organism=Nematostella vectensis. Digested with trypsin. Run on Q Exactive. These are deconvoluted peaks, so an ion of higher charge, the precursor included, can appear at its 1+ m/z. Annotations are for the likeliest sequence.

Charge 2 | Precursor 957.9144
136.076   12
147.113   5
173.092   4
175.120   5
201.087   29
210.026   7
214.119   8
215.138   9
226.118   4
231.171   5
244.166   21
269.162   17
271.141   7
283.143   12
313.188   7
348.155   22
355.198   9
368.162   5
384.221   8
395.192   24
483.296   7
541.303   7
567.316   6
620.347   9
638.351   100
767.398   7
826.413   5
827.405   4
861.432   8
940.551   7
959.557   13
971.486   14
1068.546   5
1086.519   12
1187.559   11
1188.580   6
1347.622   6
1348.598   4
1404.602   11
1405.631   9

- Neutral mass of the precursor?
  Neutral mass: 1913.814 Da; formula: (m/z − 1.00728) × 2.

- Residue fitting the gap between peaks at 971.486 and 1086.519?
  Gap 115.033: aspartate (D), residue mass 115.027.

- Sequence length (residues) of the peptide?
  It contains 17 residues.

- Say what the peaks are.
    136.076 imm. Y
  147.113 y1
  173.092 a2
  201.087 b2
  244.166 y2
  348.155 b3
  355.198 y3-H2O
  368.162 int(FYG)
  395.192 int(EPPA)
  541.303 y5
  620.347 y6-H2O
  638.351 y6
  767.398 y7
  971.486 y9
  1086.519 y10
  1187.559 y11
  1404.602 y13

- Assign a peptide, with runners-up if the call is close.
  1) AEFYGC[+57.0215]TDGFEPPAEPK | 99%

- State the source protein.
  Uncharacterized protein (NEMVEDRAFT_v1g247592, A7SV43), residues 952 to 968.